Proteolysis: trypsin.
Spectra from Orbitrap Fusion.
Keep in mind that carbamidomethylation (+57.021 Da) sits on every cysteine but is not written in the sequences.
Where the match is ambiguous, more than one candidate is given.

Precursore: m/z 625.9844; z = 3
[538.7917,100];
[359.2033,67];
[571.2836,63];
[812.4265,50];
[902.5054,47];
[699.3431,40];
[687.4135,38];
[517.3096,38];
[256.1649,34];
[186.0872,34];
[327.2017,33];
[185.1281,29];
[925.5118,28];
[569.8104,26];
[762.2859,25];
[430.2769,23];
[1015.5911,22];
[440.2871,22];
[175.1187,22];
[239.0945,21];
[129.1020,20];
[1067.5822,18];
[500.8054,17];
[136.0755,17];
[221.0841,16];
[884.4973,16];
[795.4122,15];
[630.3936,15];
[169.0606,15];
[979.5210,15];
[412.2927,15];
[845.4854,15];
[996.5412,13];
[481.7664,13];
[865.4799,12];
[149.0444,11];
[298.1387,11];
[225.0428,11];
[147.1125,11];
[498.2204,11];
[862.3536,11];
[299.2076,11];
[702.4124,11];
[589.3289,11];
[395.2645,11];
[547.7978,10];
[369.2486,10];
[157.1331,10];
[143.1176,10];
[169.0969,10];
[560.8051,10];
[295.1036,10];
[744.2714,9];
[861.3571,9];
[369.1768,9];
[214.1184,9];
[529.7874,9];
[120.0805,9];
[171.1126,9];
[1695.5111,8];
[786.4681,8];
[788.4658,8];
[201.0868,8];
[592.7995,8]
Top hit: SDDKDNSVLGGTGISGVVR
Confidence: 0.99
Mods: none | Molecular formula: C76H130N24O31 | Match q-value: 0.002 | Observed mass: 1874.931 Da | Order not fixed by the main ion series: S1-S7, G16-V18
Annotation: 175.1187 y(1); 256.1649 internal-GVV; 327.2017 internal-VLGG; 430.2769 y(4); 517.3096 y(5); 630.3936 y(6); 687.4135 y(7); 744.2714 b(7)-18; 762.2859 b(7); 788.4658 y(8); 845.4854 y(9); 861.3571 b(8); 884.4973 y(10)-18; 902.5054 y(10); 1015.5911 y(11)